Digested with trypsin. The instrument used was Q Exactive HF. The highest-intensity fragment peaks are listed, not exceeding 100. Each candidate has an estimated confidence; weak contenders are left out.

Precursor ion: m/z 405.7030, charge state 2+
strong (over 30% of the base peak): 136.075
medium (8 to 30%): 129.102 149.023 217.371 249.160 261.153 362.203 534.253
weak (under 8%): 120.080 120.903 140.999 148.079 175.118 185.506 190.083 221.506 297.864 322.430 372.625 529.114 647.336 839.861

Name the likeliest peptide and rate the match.
YLGDTNK, 98%

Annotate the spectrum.
129.102: y_1-18
136.075: Imm-Y
249.160: a_2
261.153: y_2
362.203: y_3
534.253: y_5
647.336: y_6